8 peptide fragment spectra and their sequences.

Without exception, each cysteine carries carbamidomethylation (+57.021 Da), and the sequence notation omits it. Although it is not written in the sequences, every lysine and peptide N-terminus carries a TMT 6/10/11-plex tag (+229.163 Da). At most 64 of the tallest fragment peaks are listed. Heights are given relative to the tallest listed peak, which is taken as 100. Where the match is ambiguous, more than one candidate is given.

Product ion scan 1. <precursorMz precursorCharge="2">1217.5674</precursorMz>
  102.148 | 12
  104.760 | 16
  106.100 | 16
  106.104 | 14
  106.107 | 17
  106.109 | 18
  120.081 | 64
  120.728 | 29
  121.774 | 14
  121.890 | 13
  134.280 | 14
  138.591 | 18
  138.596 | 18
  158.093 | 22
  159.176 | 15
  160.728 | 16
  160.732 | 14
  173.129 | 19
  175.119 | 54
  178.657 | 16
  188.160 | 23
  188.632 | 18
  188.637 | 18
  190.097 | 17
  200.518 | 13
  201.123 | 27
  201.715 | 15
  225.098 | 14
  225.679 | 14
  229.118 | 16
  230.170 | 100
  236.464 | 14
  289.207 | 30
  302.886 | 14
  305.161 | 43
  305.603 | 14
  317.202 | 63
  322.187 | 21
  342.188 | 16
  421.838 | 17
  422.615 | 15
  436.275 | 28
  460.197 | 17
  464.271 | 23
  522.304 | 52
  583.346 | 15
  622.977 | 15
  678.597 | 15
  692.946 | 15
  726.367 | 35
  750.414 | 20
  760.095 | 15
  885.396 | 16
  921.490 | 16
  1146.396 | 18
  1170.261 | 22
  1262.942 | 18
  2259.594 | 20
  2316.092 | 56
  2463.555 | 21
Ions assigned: 120.081 = imm. F; 158.093 = y1-NH3; 175.119 = y1; 230.170 = whole tag; 289.207 = a1; 305.161 = y2-NH3; 317.202 = b1; 322.187 = y2; 436.275 = a2; 464.271 = b2; 522.304 = y4; 583.346 = a3; 726.367 = b4; 750.414 = y6
Leading candidate: SFFDTPSAEDAGDDLDTVFR, fairly high, 90%
Calculated monoisotopic mass: 2433.1175 Da
Precursor mass error: +1.1 ppm
Share of listed intensity explained: 41%
Bonds covered: 7 of 19
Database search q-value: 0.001

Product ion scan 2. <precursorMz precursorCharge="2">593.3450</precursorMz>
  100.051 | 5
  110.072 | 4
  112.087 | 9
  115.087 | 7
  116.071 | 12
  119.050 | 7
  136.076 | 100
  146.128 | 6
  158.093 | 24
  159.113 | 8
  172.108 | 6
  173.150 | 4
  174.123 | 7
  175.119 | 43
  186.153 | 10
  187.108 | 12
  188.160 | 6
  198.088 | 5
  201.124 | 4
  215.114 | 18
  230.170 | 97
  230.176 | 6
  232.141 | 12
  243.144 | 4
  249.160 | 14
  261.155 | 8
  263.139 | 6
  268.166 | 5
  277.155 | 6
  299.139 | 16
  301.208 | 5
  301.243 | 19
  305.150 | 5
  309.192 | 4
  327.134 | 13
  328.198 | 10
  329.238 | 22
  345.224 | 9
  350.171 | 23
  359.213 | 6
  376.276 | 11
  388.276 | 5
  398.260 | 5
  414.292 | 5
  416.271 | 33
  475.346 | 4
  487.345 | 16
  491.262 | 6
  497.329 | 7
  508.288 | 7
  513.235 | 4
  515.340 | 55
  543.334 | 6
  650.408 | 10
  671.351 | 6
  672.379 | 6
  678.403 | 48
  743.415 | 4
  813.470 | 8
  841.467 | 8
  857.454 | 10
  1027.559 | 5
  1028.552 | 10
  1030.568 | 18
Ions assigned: 112.087 = imm. R-NH3; 136.076 = imm. Y; 158.093 = y1-NH3; 159.113 = internal SV-CO; 175.119 = y1; 187.108 = internal SV; 215.114 = y2-NH3; 230.170 = whole tag; 232.141 = y2; 249.160 = internal YI-CO; 263.139 = internal VY; 277.155 = internal YI; 299.139 = internal YY-CO; 301.243 = a1; 327.134 = internal YY; 328.198 = y3-NH3; 329.238 = b1; 345.224 = y3; 350.171 = internal SVY; 388.276 = a2; 398.260 = b2-H2O; 416.271 = b2; 487.345 = a3; 491.262 = y4-NH3; 497.329 = b3-H2O; 508.288 = y4; 513.235 = internal SVYY; 515.340 = b3; 650.408 = a4; 671.351 = y5; 678.403 = b4; 813.470 = a5; 841.467 = b5; 857.454 = y7
Leading candidate: VSVYYIGR, high, 99%
Calculated monoisotopic mass: 1184.6756 Da
Precursor mass error: -0.2 ppm
Share of listed intensity explained: 78%
Bonds covered: 7 of 7
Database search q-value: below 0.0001
Taxon: Drosophila melanogaster

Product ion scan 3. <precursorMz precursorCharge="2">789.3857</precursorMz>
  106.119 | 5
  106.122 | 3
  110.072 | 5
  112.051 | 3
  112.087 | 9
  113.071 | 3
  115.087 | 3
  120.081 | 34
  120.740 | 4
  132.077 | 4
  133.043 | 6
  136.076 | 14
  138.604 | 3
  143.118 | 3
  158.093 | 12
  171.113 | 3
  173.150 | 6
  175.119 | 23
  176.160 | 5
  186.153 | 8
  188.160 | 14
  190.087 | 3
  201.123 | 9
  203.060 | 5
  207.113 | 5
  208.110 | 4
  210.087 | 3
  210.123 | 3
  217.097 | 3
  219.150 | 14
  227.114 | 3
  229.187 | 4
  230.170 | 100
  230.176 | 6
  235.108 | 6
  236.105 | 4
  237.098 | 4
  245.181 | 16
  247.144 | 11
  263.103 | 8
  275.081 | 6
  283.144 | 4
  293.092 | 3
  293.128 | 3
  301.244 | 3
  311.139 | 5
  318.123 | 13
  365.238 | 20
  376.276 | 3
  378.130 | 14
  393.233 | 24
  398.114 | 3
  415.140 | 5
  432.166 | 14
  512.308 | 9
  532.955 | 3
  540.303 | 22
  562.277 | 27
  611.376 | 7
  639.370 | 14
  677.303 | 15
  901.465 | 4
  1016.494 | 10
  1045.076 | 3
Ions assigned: 112.087 = imm. R-NH3; 120.081 = imm. F; 133.043 = imm. C(cam); 136.076 = imm. Y; 158.093 = y1-NH3; 175.119 = y1; 219.150 = internal FV-CO; 230.170 = whole tag; 235.108 = internal FD-CO; 247.144 = internal FV; 263.103 = internal FD; 275.081 = internal NC; 318.123 = y2-NH3; 365.238 = a1; 378.130 = internal FDD; 393.233 = b1; 432.166 = y3-NH3; 512.308 = a2; 540.303 = b2; 562.277 = y4; 611.376 = a3; 639.370 = b3; 677.303 = y5; 901.465 = b5; 1016.494 = b6
Leading candidate: YFVFDDINCR, high, 99%
Calculated monoisotopic mass: 1576.7547 Da
Precursor mass error: +1.4 ppm
Share of listed intensity explained: 71%
Bonds covered: 6 of 9
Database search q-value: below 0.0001
Taxon: Drosophila melanogaster

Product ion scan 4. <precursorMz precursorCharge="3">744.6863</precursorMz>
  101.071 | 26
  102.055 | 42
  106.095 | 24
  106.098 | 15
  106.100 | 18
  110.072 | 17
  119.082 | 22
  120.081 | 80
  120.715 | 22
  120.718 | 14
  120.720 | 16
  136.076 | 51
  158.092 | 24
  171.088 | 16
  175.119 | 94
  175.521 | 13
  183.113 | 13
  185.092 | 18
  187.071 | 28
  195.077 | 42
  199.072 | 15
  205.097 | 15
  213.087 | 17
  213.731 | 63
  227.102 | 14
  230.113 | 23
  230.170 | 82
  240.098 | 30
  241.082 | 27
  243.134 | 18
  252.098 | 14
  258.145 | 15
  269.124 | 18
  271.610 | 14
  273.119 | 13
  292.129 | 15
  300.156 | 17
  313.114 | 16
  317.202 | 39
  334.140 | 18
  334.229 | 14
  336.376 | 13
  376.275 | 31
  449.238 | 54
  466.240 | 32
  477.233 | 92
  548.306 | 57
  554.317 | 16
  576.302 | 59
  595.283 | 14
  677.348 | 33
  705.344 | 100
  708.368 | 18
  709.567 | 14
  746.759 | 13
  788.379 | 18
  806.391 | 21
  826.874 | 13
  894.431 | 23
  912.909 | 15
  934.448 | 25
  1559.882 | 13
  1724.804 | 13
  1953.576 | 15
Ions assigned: 101.071 = imm. Q; 102.055 = imm. E; 120.081 = imm. F; 136.076 = imm. Y; 158.092 = y1-NH3; 175.119 = y1; 187.071 = internal GE; 205.097 = internal FG; 230.113 = internal TQ; 230.170 = whole tag; 243.134 = internal EL; 292.129 = internal YQ; 300.156 = internal GEL; 317.202 = b1; 334.140 = internal FGE; 449.238 = a2; 466.240 = y3; 477.233 = b2; 548.306 = a3; 576.302 = b3; 595.283 = y4; 677.348 = a4; 705.344 = b4; 708.368 = y5; 788.379 = b5-H2O; 806.391 = b5; 894.431 = y7; 934.448 = b6
Leading candidate: SCVETQEQFGELEYQR, high, 99%
Calculated monoisotopic mass: 2231.0368 Da
Precursor mass error: +0.1 ppm
Share of listed intensity explained: 62%
Bonds covered: 11 of 15
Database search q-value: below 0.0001
Taxon: Drosophila melanogaster

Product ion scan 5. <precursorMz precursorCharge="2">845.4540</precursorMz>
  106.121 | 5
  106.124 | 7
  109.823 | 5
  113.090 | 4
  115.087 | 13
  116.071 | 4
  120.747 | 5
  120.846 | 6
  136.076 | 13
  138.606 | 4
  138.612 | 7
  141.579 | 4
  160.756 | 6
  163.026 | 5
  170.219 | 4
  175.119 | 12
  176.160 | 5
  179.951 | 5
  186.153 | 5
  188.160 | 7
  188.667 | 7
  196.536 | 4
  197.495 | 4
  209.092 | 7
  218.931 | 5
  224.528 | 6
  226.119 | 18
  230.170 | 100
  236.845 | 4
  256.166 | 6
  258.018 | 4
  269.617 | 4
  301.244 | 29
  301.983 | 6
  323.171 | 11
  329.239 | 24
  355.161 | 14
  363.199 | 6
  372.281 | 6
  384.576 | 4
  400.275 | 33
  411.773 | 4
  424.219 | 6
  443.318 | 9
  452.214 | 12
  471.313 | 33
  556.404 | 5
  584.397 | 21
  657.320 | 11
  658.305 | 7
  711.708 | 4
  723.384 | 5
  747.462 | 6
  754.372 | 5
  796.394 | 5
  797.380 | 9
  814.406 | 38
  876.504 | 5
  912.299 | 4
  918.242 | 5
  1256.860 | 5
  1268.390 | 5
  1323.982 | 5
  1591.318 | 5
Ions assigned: 136.076 = imm. Y; 175.119 = y1; 230.170 = whole tag; 256.166 = internal AAI; 301.244 = a1; 323.171 = internal PPQ; 329.239 = b1; 355.161 = internal PQE; 363.199 = y3; 372.281 = a2; 400.275 = b2; 443.318 = a3; 452.214 = internal EPPQ; 471.313 = b3; 556.404 = a4; 584.397 = b4; 747.462 = b5; 796.394 = y7-H2O; 797.380 = y7-NH3; 814.406 = y7; 876.504 = b6
Leading candidate: VAAIYEPPQESTR, high, 99%
Calculated monoisotopic mass: 1688.8936 Da
Precursor mass error: -0.1 ppm
Share of listed intensity explained: 62%
Bonds covered: 8 of 12
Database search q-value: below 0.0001
Taxon: Drosophila melanogaster

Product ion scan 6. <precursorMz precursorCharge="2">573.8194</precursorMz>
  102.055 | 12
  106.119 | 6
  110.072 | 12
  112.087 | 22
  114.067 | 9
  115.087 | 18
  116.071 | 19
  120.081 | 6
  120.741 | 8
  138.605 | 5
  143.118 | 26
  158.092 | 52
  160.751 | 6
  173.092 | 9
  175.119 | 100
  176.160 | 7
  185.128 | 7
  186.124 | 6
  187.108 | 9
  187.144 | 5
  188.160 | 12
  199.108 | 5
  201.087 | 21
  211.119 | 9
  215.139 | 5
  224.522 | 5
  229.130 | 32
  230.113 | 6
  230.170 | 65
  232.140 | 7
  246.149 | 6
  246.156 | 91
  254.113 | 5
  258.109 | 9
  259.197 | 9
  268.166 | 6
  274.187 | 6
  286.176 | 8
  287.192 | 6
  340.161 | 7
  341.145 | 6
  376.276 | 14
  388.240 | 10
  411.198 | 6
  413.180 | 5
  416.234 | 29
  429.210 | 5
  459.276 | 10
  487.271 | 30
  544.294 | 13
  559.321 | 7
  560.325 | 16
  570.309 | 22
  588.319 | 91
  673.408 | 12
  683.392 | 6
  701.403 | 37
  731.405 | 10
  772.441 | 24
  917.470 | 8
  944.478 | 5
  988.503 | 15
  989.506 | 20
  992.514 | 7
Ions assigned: 102.055 = imm. E; 112.087 = imm. R-NH3; 158.092 = y1-NH3; 173.092 = internal AT; 175.119 = y1; 185.128 = internal LA; 187.144 = internal TL-CO; 201.087 = internal EA; 215.139 = internal TL; 229.130 = y2-NH3; 230.170 = whole tag; 246.156 = y2; 259.197 = a1; 268.166 = internal ATL-H2O; 286.176 = internal ATL; 287.192 = b1; 388.240 = a2; 416.234 = b2; 429.210 = y4-NH3; 459.276 = a3; 487.271 = b3; 559.321 = y5; 560.325 = a4; 570.309 = b4-H2O; 588.319 = b4; 673.408 = a5; 683.392 = b5-H2O; 701.403 = b5; 731.405 = y7; 772.441 = b6
Leading candidate: GEATLAEAR, high, 99%
Calculated monoisotopic mass: 1145.6243 Da
Precursor mass error: -0.1 ppm
Share of listed intensity explained: 71%
Bonds covered: 8 of 8
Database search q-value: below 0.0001
Taxon: Drosophila melanogaster

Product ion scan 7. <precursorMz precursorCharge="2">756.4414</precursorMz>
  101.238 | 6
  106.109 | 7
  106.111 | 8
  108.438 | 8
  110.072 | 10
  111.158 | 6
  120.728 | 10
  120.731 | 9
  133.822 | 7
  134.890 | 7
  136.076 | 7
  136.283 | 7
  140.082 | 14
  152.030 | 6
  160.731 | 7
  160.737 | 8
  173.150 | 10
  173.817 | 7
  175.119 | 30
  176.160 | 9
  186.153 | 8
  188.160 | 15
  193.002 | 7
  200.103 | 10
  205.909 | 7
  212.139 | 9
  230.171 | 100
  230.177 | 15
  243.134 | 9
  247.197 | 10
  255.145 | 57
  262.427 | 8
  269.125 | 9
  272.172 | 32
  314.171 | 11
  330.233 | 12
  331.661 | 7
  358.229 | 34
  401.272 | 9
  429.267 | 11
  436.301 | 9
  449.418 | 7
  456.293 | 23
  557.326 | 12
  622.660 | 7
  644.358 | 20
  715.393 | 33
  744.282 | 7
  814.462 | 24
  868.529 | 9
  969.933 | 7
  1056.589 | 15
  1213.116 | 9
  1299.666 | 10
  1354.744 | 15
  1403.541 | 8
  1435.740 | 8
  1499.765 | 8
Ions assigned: 175.119 = y1; 200.103 = internal AQ; 230.171 = whole tag; 243.134 = internal LE; 255.145 = y2-NH3; 272.172 = y2; 314.171 = internal LEA; 330.233 = a1; 358.229 = b1; 401.272 = a2; 429.267 = b2; 456.293 = y4; 557.326 = b3; 644.358 = b4; 715.393 = b5; 814.462 = b6; 868.529 = y8; 1056.589 = b8
Leading candidate: QAQSAVLEAIPR, high, 99%
Calculated monoisotopic mass: 1510.8670 Da
Precursor mass error: +0.8 ppm
Share of listed intensity explained: 57%
Bonds covered: 9 of 11
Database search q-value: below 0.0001
Taxon: Drosophila melanogaster

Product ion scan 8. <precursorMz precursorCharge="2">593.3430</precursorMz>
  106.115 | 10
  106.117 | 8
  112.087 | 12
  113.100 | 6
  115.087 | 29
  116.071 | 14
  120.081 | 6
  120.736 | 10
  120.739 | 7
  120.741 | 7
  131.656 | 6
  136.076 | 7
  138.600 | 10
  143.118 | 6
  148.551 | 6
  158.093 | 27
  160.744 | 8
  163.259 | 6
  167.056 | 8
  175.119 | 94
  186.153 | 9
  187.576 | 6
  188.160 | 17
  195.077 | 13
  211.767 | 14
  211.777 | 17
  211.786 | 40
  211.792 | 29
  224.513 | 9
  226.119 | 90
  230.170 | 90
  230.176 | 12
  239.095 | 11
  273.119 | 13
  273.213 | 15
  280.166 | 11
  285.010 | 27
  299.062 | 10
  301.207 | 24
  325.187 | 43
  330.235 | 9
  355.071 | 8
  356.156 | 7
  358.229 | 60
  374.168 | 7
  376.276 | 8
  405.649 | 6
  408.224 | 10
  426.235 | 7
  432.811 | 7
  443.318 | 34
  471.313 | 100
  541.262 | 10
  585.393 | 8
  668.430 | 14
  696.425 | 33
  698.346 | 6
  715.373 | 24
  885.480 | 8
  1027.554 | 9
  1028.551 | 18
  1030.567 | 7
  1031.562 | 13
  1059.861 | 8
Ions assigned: 112.087 = imm. R-NH3; 158.093 = y1-NH3; 175.119 = y1; 230.170 = whole tag; 273.119 = y2-NH3; 273.213 = a1; 301.207 = b1; 325.187 = internal PQV; 330.235 = a2; 358.229 = b2; 374.168 = y3-NH3; 426.235 = internal PQVT; 443.318 = a3; 471.313 = b3; 541.262 = internal PQVTD; 668.430 = a5; 696.425 = b5; 698.346 = y6-NH3; 715.373 = y6; 885.480 = y8
Leading candidate: AGLPQVTDR, high, 99%
Calculated monoisotopic mass: 1184.6716 Da
Precursor mass error: -0.2 ppm
Share of listed intensity explained: 52%
Bonds covered: 5 of 8
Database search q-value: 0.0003
Taxon: Drosophila melanogaster

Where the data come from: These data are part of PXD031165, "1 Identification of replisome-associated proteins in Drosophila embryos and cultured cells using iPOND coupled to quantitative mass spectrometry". The sample was prepared from Drosophila melanogaster. Recorded for this sample: material: whole embryos; time: 3-5 h after egg laying (post-MZT); extract: iPOND streptavidin pull-down of EdU-labelled nascent chromatin; multiplexed conditions: EdU pulse and thymidine chase replicates. Protease for the digest: trypsin. These are HCD spectra.